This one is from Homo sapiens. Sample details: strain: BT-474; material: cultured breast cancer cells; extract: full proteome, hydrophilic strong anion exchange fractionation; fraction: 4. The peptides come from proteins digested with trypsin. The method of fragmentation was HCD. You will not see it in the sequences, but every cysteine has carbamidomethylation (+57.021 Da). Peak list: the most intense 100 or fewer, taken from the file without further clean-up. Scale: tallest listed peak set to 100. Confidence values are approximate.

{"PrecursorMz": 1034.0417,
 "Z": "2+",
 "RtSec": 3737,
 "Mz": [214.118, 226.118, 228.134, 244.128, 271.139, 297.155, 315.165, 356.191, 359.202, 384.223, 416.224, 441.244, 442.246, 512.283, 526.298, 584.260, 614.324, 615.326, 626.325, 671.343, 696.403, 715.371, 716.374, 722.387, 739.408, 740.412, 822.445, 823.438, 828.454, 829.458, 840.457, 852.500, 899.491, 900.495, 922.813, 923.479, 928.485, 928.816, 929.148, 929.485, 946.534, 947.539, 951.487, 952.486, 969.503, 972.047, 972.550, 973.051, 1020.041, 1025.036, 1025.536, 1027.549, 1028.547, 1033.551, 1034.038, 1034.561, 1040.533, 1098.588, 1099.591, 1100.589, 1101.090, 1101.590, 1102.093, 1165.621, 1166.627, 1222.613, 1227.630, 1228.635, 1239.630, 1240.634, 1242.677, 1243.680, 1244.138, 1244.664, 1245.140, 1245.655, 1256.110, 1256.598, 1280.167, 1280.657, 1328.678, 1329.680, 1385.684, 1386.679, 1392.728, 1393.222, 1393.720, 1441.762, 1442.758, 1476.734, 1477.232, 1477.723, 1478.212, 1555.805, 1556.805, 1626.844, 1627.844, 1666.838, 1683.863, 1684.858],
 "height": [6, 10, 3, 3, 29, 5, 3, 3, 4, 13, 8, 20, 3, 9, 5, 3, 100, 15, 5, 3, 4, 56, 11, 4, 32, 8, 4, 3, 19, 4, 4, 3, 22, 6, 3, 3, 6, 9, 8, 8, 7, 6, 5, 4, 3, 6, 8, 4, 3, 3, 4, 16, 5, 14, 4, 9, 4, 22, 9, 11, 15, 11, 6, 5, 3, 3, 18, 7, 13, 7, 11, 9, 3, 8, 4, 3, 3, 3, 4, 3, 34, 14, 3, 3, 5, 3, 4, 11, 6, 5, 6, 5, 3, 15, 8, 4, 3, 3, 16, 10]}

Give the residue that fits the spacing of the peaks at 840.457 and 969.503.
Observed difference: 129.046. Matching residue: glutamate (E). Residue mass: 129.043.

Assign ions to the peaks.
359.202 = y3 +PSR | 416.224 = y4 +G | 614.324 = y6 +PT | 715.371 = y7 +T | 828.454 = y8 +L | 899.491 = y9 +A | 1027.549 = y10 +Q | 1098.588 = y11 +A | 1227.630 = y12 +E | 1328.678 = y13 +T | 1441.762 = y14 +L | 1555.805 = y15 +N | 1626.844 = y16 +A | 1683.863 = y17 +G | 214.118 = b2 +[+43.0058]-GL | 271.139 = b3 +G | 384.223 = b4 +L | 441.244 = b5 +G | 512.283 = b6 +A | 626.325 = b7 +N | 739.408 = b8 +L | 840.457 = b9 +T | 969.503 = b10 +E | 1040.533 = b11 +A | 1239.630 = b13 +QA | 1666.838 = y17-NH3 | 722.387 = b8-NH3 | 822.445 = b9-H2O | 951.487 = b10-H2O | 1222.613 = b13-NH3 | 1025.036 = p-H2O++ | 1025.536 = p-NH3++ | 1034.038 = p++ | 228.134 = int. NL | 356.191 = int. LGAN | 442.246 = b5 13C | 615.326 = y6 13C | 716.374 = y7 13C | 740.412 = b8 13C | 829.458 = y8 13C | 900.495 = y9 13C | 952.486 = b10-H2O 13C | 1028.547 = y10 13C | 1099.591 = y11 13C | 1100.589 = y11 13C2 | 1101.590 = y11 13C3 | 1228.635 = y12 13C | 1240.634 = b13 13C | 1329.680 = y13 13C | 1442.758 = y14 13C | 1556.805 = y15 13C | 1627.844 = y16 13C | 1684.858 = y17 13C

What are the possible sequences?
{"[+43.0058]-GLGLGANLTEAQALTPTGPSR": "very high, 99%"}

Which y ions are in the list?
y3, y4, y6, y7, y8, y9, y10, y11, y12, y13, y14, y15, y16 and y17.